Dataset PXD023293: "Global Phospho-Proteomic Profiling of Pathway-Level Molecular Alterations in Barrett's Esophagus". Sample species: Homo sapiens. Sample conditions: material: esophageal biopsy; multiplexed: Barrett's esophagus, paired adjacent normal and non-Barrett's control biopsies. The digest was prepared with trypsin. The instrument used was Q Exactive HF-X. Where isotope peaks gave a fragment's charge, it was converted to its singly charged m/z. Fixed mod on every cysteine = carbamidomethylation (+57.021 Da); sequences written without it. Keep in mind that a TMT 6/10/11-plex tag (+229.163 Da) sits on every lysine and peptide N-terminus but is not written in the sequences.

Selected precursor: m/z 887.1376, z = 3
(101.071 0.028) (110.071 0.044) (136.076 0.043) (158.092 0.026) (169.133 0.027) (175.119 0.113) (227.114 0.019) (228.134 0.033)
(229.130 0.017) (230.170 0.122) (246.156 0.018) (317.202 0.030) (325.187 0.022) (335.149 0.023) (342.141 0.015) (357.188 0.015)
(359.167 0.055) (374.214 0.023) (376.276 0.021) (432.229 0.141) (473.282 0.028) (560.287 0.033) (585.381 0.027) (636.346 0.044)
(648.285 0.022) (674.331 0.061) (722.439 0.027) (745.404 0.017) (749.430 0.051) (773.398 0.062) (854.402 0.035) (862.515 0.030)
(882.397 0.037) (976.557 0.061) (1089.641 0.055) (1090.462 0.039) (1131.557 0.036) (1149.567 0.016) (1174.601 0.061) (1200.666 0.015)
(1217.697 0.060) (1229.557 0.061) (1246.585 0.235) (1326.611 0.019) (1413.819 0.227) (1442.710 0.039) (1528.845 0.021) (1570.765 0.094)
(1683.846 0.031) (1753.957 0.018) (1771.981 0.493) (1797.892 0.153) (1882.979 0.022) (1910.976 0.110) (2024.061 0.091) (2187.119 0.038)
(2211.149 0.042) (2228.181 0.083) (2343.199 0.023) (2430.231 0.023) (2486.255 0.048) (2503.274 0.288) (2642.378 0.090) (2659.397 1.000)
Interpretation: SDQNVDSRDPVQLNLLYVQAR
Confidence in the match: near certain, 99%
Alternatives: none close
Calculated mass: 2658.3928 Da
Error: -0.7 ppm
Bonds covered: 18 of 20
Specificity: one end was not made by the enzyme
Residues the ladder does not order: S7-R8, P10-V11
Annotated peaks: 2659.397 parent; 1771.981 y15; 1246.585 b9; 1413.819 y12; 1797.892 b14; 432.229 b2; 230.170 whole tag; 175.119 y1; 1910.976 b15; 1570.765 b12; 2024.061 b16; 2228.181 y19; 773.398 b5; 1229.557 b9-NH3; 976.557 y8; 674.331 b4; 1217.697 y10; 1089.641 y9; 359.167 internal DSR; 749.430 y6; 636.346 y5; 136.076 immonium Y; 2211.149 y19-NH3; 1442.710 b11; 2187.119 b17; 1131.557 b8; 228.134 internal VQ; 560.287 b3; 1683.846 b13; 862.515 y7; 317.202 b1; 101.071 immonium Q; 473.282 y4; 158.092 y1-NH3; 2343.199 y20; 374.214 y3; 325.187 internal PVQ; 1882.979 a15; 1528.845 y13; 1326.611 b10-NH3; 1753.957 y15-H2O; 246.156 y2; 229.130 y2-NH3; 745.404 a5; 357.188 y3-NH3; 1200.666 y10-NH3